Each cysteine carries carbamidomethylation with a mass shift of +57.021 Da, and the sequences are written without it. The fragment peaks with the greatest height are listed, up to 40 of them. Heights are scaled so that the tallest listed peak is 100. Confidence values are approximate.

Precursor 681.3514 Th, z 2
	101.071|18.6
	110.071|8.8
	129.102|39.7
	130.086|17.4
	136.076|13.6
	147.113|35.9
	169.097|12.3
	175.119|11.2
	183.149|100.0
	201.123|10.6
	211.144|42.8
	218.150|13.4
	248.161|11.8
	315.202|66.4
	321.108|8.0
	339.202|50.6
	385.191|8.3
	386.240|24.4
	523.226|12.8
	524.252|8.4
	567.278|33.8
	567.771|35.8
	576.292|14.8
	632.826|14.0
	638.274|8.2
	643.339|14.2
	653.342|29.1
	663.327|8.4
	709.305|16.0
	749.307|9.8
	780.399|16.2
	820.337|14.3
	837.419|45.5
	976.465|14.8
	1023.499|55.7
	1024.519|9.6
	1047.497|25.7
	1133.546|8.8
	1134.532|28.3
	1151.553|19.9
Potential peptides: {"PIQWGHQEAPAK": "99%"}
Modified residues: none
Molecular formula: C62H92N18O17
Calculated monoisotopic mass: 1360.6888 Da
Precursor error: -0.4 ppm
Matched intensity: 81%
Backbone bonds with an ion: 10 of 11
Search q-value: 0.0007
Source protein: Acyl-coenzyme A synthetase ACSM2, mitochondrial (Acsm2, Q8K0L3)
Species: Mus musculus
Measured neutral mass: 1360.688 Da
Peptide ends: one end was not made by the enzyme
Ions assigned: y1 = 147.113 | y2 = 218.150 | y3 = 315.202 | y4 = 386.240 | y6 = 643.339 | y7 = 780.399 | y8 = 837.419 | y9 = 1023.499 | y10 = 1151.553 | y11^2+ = 632.826 | b2 = 211.144 | b3 = 339.202 | b8 = 976.465 | b9 = 1047.497 | b9^2+ = 524.252 | y1-18 = 129.102 | y1-17 = 130.086 | y2-17 = 201.123 | y10-18 = 1133.546 | y10-17 = 1134.532 | y10-18^2+ = 567.278 | y10-17^2+ = 567.771 | a2 = 183.149 | int. AP = 169.097 | imm. Q = 101.071 | imm. H = 110.071

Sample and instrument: Origin (species): Mus musculus. Conditions of this sample: genotype: wild type; material: kidney; extract: integral membrane fraction (carbonate-extracted); time: adult. Protein cleavage by trypsin.